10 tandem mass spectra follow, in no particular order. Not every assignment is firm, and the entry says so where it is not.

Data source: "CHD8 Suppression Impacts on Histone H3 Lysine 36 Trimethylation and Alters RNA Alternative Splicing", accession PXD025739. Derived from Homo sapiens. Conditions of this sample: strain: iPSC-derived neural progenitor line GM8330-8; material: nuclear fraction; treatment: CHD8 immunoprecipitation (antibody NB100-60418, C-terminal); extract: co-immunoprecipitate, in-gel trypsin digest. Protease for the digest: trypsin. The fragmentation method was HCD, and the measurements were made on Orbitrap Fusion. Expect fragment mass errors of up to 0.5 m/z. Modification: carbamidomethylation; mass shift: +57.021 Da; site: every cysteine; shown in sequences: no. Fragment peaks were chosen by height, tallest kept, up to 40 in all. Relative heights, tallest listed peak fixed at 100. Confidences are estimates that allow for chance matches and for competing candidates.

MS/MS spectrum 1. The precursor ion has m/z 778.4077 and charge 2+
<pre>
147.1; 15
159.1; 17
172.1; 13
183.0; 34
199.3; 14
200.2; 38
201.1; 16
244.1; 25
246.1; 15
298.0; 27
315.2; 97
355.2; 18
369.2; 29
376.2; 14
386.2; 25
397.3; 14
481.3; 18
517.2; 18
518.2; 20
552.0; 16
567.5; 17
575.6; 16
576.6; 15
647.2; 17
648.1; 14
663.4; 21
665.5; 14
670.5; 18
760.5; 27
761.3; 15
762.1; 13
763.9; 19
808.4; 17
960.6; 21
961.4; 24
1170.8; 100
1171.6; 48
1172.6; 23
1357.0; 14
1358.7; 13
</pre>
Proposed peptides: {"AQDAPLSLLQ[Deamidated]TQGGR": "95%", "AQDAPLSLLQTQ[Deamidated]GGR": "5%"}
Precursor mass error: +0.4 ppm; Protein: Nestin (NES, P48681); Order not fixed by the main ion series: A1-Q2, P5-L6, S7-L8, T11-R15
Peak labels under the best match:
<pre>
147.1; 15 (none)
159.1; 17 (none)
172.1; 13 (a2)
183.0; 34 (b2-NH3)
199.3; 14 (none)
200.2; 38 (b2)
201.1; 16 (none)
244.1; 25 (none)
246.1; 15 (none)
298.0; 27 (b3-NH3)
315.2; 97 (b3)
355.2; 18 (none)
369.2; 29 (b4-NH3)
376.2; 14 (none)
386.2; 25 (b4)
397.3; 14 (none)
481.3; 18 (none)
517.2; 18 (none)
518.2; 20 (y5)
552.0; 16 (none)
567.5; 17 (none)
575.6; 16 (none)
576.6; 15 (none)
647.2; 17 (y6)
648.1; 14 (none)
663.4; 21 (none)
665.5; 14 (b7-H2O)
670.5; 18 (none)
760.5; 27 (y7)
761.3; 15 (y7 iso1)
762.1; 13 (none)
763.9; 19 (none)
808.4; 17 (none)
960.6; 21 (y9)
961.4; 24 (none)
1170.8; 100 (y11)
1171.6; 48 (none)
1172.6; 23 (none)
1357.0; 14 (none)
1358.7; 13 (none)
</pre>

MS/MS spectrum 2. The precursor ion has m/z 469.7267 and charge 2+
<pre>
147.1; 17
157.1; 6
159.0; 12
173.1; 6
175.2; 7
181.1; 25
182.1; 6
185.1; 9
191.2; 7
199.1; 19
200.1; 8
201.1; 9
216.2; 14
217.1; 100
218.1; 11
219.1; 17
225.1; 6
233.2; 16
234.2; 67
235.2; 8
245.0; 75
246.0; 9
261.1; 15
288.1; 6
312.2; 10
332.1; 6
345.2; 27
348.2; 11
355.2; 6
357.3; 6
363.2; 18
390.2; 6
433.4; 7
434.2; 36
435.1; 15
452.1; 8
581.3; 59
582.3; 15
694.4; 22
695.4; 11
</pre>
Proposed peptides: {"DEIFAQ[Deamidated]SK": "98%"}
Precursor mass error: -0.5 ppm; Protein: Myosin-10 (MYH10, P35580); Order not fixed by the main ion series: D1-E2
Peak labels:
<pre>
147.1; 17 (y1)
157.1; 6 (none)
159.0; 12 (none)
173.1; 6 (none)
175.2; 7 (none)
181.1; 25 (none)
182.1; 6 (none)
185.1; 9 (none)
191.2; 7 (none)
199.1; 19 (none)
200.1; 8 (none)
201.1; 9 (none)
216.2; 14 (y2-H2O)
217.1; 100 (a2)
218.1; 11 (none)
219.1; 17 (none)
225.1; 6 (none)
233.2; 16 (none)
234.2; 67 (y2)
235.2; 8 (none)
245.0; 75 (b2)
246.0; 9 (none)
261.1; 15 (none)
288.1; 6 (none)
312.2; 10 (none)
332.1; 6 (none)
345.2; 27 (y3-H2O)
348.2; 11 (none)
355.2; 6 (none)
357.3; 6 (none)
363.2; 18 (y3)
390.2; 6 (none)
433.4; 7 (none)
434.2; 36 (y4)
435.1; 15 (none)
452.1; 8 (none)
581.3; 59 (y5)
582.3; 15 (y5 iso1)
694.4; 22 (y6)
695.4; 11 (y6 iso1)
</pre>

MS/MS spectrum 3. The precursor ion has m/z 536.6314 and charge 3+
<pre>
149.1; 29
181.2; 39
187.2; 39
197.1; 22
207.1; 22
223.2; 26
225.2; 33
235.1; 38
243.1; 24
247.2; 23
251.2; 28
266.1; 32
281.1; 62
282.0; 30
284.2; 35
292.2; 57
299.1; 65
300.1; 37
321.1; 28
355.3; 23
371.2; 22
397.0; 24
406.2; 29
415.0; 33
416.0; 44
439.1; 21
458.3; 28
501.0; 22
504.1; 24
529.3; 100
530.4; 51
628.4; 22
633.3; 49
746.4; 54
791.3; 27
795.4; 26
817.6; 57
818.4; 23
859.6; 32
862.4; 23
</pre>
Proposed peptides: {"KVIQ[Deamidated]YLAYVASSHK": "90%"}
Precursor mass error: +0.3 ppm; Protein: Myosin-9 (MYH9, P35579); Order not fixed by the main ion series: K1-Y5, H13-K14
Peak labels:
<pre>
149.1; 29 (none)
181.2; 39 (none)
187.2; 39 (none)
197.1; 22 (none)
207.1; 22 (none)
223.2; 26 (none)
225.2; 33 (none)
235.1; 38 (none)
243.1; 24 (none)
247.2; 23 (none)
251.2; 28 (none)
266.1; 32 (y2-H2O)
281.1; 62 (none)
282.0; 30 (none)
284.2; 35 (y2)
292.2; 57 (none)
299.1; 65 (none)
300.1; 37 (none)
321.1; 28 (none)
355.3; 23 (none)
371.2; 22 (y3)
397.0; 24 (none)
406.2; 29 (none)
415.0; 33 (none)
416.0; 44 (none)
439.1; 21 (none)
458.3; 28 (y4)
501.0; 22 (none)
504.1; 24 (none)
529.3; 100 (y5)
530.4; 51 (none)
628.4; 22 (y6)
633.3; 49 (b5)
746.4; 54 (b6)
791.3; 27 (y7)
795.4; 26 (none)
817.6; 57 (b7)
818.4; 23 (b7 iso1)
859.6; 32 (none)
862.4; 23 (y8)
</pre>

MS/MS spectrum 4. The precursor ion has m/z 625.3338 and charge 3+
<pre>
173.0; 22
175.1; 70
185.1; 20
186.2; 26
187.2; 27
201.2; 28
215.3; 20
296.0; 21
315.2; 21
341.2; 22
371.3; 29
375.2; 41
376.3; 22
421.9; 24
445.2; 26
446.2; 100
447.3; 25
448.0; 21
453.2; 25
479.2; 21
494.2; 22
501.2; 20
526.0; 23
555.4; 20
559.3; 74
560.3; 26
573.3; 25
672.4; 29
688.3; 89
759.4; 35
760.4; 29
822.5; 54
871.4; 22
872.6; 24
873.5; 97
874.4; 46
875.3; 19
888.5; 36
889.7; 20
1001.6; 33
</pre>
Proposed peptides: {"KTTLQ[Deamidated]VDTLNAELAAER": "90%"}
Precursor mass error: +0.2 ppm; Protein: Myosin-10 (MYH10, P35580); Order not fixed by the main ion series: K1-Q5, D7-T8, A15-E16
Peak labels:
<pre>
173.0; 22 (none)
175.1; 70 (y1)
185.1; 20 (none)
186.2; 26 (none)
187.2; 27 (none)
201.2; 28 (none)
215.3; 20 (none)
296.0; 21 (none)
315.2; 21 (none)
341.2; 22 (none)
371.3; 29 (none)
375.2; 41 (y3)
376.3; 22 (none)
421.9; 24 (none)
445.2; 26 (b8^2)
446.2; 100 (y4)
447.3; 25 (y4 iso1)
448.0; 21 (none)
453.2; 25 (none)
479.2; 21 (none)
494.2; 22 (y9^2)
501.2; 20 (b9^2)
526.0; 23 (none)
555.4; 20 (b5-H2O)
559.3; 74 (y5)
560.3; 26 (y5 iso1)
573.3; 25 (b5)
672.4; 29 (b6)
688.3; 89 (y6)
759.4; 35 (y7)
760.4; 29 (none)
822.5; 54 (none)
871.4; 22 (b8-NH3)
872.6; 24 (none)
873.5; 97 (y8 or y16^2)
874.4; 46 (none)
875.3; 19 (none)
888.5; 36 (b8)
889.7; 20 (b8 iso1)
1001.6; 33 (b9)
</pre>

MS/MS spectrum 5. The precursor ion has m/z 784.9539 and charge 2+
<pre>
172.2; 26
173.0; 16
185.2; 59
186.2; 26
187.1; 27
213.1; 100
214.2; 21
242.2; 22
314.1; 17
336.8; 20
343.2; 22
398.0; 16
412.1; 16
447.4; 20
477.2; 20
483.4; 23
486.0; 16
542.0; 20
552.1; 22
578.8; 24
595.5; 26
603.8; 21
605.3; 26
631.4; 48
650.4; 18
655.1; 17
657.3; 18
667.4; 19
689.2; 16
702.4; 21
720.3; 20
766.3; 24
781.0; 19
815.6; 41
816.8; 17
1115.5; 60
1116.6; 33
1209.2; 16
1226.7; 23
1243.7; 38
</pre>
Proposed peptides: {"IVLQGN[Deamidated]QLAALTQAK": "55%", "IVLQGNQ[Deamidated]LAALTQAK": "40%"}
Protein: Chromodomain-helicase-DNA-binding protein 8 (CHD8, Q9HCK8)
Peak labels under the best match:
<pre>
172.2; 26 (none)
173.0; 16 (none)
185.2; 59 (a2)
186.2; 26 (none)
187.1; 27 (none)
213.1; 100 (b2)
214.2; 21 (none)
242.2; 22 (none)
314.1; 17 (none)
336.8; 20 (none)
343.2; 22 (none)
398.0; 16 (none)
412.1; 16 (none)
447.4; 20 (y4)
477.2; 20 (none)
483.4; 23 (a5)
486.0; 16 (none)
542.0; 20 (none)
552.1; 22 (none)
578.8; 24 (none)
595.5; 26 (none)
603.8; 21 (none)
605.3; 26 (none)
631.4; 48 (y6)
650.4; 18 (none)
655.1; 17 (none)
657.3; 18 (none)
667.4; 19 (none)
689.2; 16 (none)
702.4; 21 (y7)
720.3; 20 (none)
766.3; 24 (none)
781.0; 19 (none)
815.6; 41 (y8)
816.8; 17 (y8 iso1)
1115.5; 60 (y11)
1116.6; 33 (y11 iso1)
1209.2; 16 (none)
1226.7; 23 (y12-NH3)
1243.7; 38 (y12)
</pre>

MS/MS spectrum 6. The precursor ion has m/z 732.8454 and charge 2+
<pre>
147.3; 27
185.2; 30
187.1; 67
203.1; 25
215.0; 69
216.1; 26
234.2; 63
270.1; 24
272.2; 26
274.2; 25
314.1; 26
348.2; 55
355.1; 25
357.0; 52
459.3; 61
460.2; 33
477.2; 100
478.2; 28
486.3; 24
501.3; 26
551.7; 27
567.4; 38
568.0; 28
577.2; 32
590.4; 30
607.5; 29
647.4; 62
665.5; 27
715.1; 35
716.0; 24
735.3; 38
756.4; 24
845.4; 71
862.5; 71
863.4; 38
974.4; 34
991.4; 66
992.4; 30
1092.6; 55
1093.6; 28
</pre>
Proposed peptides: {"VDGTTQ[Deamidated]QSGIENSK": "45%", "VDGTTQQ[Deamidated]SGIENSK": "40%"}
Peak labels under the best match:
<pre>
147.3; 27 (y1)
185.2; 30 (none)
187.1; 67 (a2)
203.1; 25 (none)
215.0; 69 (b2)
216.1; 26 (none)
234.2; 63 (y2)
270.1; 24 (none)
272.2; 26 (b3)
274.2; 25 (none)
314.1; 26 (none)
348.2; 55 (y3)
355.1; 25 (b4-H2O)
357.0; 52 (none)
459.3; 61 (none)
460.2; 33 (none)
477.2; 100 (y4)
478.2; 28 (y4 iso1)
486.3; 24 (none)
501.3; 26 (none)
551.7; 27 (none)
567.4; 38 (none)
568.0; 28 (none)
577.2; 32 (none)
590.4; 30 (y5)
607.5; 29 (none)
647.4; 62 (y6)
665.5; 27 (none)
715.1; 35 (none)
716.0; 24 (none)
735.3; 38 (none)
756.4; 24 (none)
845.4; 71 (none)
862.5; 71 (y8)
863.4; 38 (y8 iso1)
974.4; 34 (none)
991.4; 66 (y9)
992.4; 30 (y9 iso1)
1092.6; 55 (y10)
1093.6; 28 (y10 iso1)
</pre>

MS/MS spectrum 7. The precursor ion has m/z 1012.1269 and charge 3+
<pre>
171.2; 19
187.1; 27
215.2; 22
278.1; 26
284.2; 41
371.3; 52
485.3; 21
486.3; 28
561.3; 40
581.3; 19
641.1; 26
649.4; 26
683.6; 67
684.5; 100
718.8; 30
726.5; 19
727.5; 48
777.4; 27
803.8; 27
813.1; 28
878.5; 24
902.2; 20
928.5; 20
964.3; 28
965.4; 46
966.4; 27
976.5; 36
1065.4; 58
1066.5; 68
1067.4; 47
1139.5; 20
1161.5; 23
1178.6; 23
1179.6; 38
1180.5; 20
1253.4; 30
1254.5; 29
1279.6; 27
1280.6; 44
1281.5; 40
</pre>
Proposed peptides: {"TPQNSADCTYN[Deamidated]LSSTLTLTSTQYN[Deamidated]SHK": "40%", "TPQNSADCTYNLSSTLTLTSTQYN[Deamidated]SHK picked at isotope +1": "20%", "TPQN[Deamidated]SADCTYNLSSTLTLTSTQYN[Deamidated]SHK": "15%", "TPQ[Deamidated]NSADCTYNLSSTLTLTSTQYN[Deamidated]SHK": "10%"}
Peak labels under the best match:
<pre>
171.2; 19 (a2)
187.1; 27 (none)
215.2; 22 (none)
278.1; 26 (none)
284.2; 41 (y2)
371.3; 52 (y3)
485.3; 21 (none)
486.3; 28 (y4)
561.3; 40 (none)
581.3; 19 (b6-H2O)
641.1; 26 (y11^2)
649.4; 26 (y5)
683.6; 67 (none)
684.5; 100 (none)
718.8; 30 (b13-H2O^2 or b13-NH3^2)
726.5; 19 (none)
727.5; 48 (b13^2)
777.4; 27 (y6)
803.8; 27 (none)
813.1; 28 (none)
878.5; 24 (y7)
902.2; 20 (none)
928.5; 20 (b17^2)
964.3; 28 (none)
965.4; 46 (y8)
966.4; 27 (y8 iso1)
976.5; 36 (none)
1065.4; 58 (none)
1066.5; 68 (y9)
1067.4; 47 (y9 iso1)
1139.5; 20 (none)
1161.5; 23 (y20^2 or y10-H2O)
1178.6; 23 (none)
1179.6; 38 (y10)
1180.5; 20 (y10 iso1)
1253.4; 30 (b11)
1254.5; 29 (b11 iso1)
1279.6; 27 (none)
1280.6; 44 (y11)
1281.5; 40 (y11 iso1)
</pre>

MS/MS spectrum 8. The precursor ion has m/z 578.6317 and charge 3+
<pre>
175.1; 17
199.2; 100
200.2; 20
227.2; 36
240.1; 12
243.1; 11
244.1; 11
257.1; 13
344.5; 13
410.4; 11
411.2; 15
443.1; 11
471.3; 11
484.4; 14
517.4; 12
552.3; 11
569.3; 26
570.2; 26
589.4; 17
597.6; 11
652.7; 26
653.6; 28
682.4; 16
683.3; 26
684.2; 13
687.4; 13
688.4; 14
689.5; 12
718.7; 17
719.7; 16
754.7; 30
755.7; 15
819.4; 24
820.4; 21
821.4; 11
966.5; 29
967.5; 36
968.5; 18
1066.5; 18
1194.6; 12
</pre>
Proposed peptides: {"LLANQQ[Deamidated]VFHISCFR": "35%", "LLAN[Deamidated]QQVFHISCFR": "10%", "LLANQ[Deamidated]QVFHISCFR": "10%"}
Peak labels under the best match:
<pre>
175.1; 17 (y1)
199.2; 100 (a2)
200.2; 20 (none)
227.2; 36 (b2)
240.1; 12 (none)
243.1; 11 (none)
244.1; 11 (none)
257.1; 13 (none)
344.5; 13 (none)
410.4; 11 (y6^2)
411.2; 15 (none)
443.1; 11 (none)
471.3; 11 (none)
484.4; 14 (none)
517.4; 12 (none)
552.3; 11 (y4-NH3)
569.3; 26 (y4)
570.2; 26 (none)
589.4; 17 (none)
597.6; 11 (none)
652.7; 26 (none)
653.6; 28 (none)
682.4; 16 (y5)
683.3; 26 (none)
684.2; 13 (none)
687.4; 13 (none)
688.4; 14 (none)
689.5; 12 (none)
718.7; 17 (y11^2)
719.7; 16 (none)
754.7; 30 (y12^2)
755.7; 15 (none)
819.4; 24 (y6)
820.4; 21 (none)
821.4; 11 (none)
966.5; 29 (y7)
967.5; 36 (none)
968.5; 18 (none)
1066.5; 18 (none)
1194.6; 12 (y9)
</pre>

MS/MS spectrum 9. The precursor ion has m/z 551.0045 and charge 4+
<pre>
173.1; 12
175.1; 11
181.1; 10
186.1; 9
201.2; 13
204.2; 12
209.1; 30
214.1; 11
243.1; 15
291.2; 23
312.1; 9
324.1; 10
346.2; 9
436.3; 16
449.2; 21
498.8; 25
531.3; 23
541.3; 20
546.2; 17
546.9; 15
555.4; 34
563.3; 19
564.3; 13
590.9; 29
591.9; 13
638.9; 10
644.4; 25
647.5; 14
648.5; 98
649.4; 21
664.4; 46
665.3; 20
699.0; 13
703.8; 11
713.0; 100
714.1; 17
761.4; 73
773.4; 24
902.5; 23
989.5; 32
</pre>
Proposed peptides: {"HAEQ[Deamidated]ERDELADEITNSASGK": "85%", "HAEQER[Deamidated]DELADEITNSASGK": "5%"}
Precursor mass error: +0.4 ppm; Protein: Myosin-10 (MYH10, P35580); Order not fixed by the main ion series: H1-A2, E3-E8, S16-A17, G19-K20
Peak labels under the best match:
<pre>
173.1; 12 (none)
175.1; 11 (none)
181.1; 10 (a2)
186.1; 9 (y2-H2O)
201.2; 13 (none)
204.2; 12 (y2)
209.1; 30 (b2)
214.1; 11 (none)
243.1; 15 (none)
291.2; 23 (y3)
312.1; 9 (none)
324.1; 10 (none)
346.2; 9 (none)
436.3; 16 (none)
449.2; 21 (y5)
498.8; 25 (b8^2)
531.3; 23 (none)
541.3; 20 (none)
546.2; 17 (none)
546.9; 15 (none)
555.4; 34 (b9^2)
563.3; 19 (y6)
564.3; 13 (none)
590.9; 29 (b10^2)
591.9; 13 (none)
638.9; 10 (none)
644.4; 25 (none)
647.5; 14 (none)
648.5; 98 (b11^2)
649.4; 21 (none)
664.4; 46 (y7)
665.3; 20 (y7 iso1)
699.0; 13 (none)
703.8; 11 (b12-H2O^2)
713.0; 100 (b12^2)
714.1; 17 (none)
761.4; 73 (none)
773.4; 24 (none)
902.5; 23 (none)
989.5; 32 (none)
</pre>

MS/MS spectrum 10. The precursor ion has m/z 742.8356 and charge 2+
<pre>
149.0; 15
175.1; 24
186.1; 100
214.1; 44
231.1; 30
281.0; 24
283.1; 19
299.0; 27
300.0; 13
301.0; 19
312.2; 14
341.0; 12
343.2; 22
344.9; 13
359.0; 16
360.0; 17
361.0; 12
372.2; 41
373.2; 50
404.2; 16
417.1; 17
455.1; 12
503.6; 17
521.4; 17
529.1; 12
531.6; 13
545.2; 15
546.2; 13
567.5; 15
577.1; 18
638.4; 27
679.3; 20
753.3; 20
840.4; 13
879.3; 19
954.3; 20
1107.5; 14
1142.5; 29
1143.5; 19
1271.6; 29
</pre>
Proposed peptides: {"NVESTNSN[Deamidated]AYTQR": "98%"}
Precursor mass error: +1.8 ppm; Protein: Leucine zipper protein 1 (LUZP1, Q86V48); Order not fixed by the main ion series: N1-V2, S4-T5, T11-Q12
Peak labels:
<pre>
149.0; 15 (none)
175.1; 24 (y1)
186.1; 100 (a2)
214.1; 44 (b2)
231.1; 30 (none)
281.0; 24 (none)
283.1; 19 (none)
299.0; 27 (none)
300.0; 13 (none)
301.0; 19 (none)
312.2; 14 (none)
341.0; 12 (none)
343.2; 22 (b3)
344.9; 13 (none)
359.0; 16 (none)
360.0; 17 (none)
361.0; 12 (none)
372.2; 41 (none)
373.2; 50 (none)
404.2; 16 (y3)
417.1; 17 (none)
455.1; 12 (none)
503.6; 17 (none)
521.4; 17 (none)
529.1; 12 (none)
531.6; 13 (none)
545.2; 15 (none)
546.2; 13 (none)
567.5; 15 (y4)
577.1; 18 (none)
638.4; 27 (y5)
679.3; 20 (none)
753.3; 20 (y6)
840.4; 13 (y7)
879.3; 19 (none)
954.3; 20 (y8)
1107.5; 14 (none)
1142.5; 29 (y10)
1143.5; 19 (y10 iso1)
1271.6; 29 (y11)
</pre>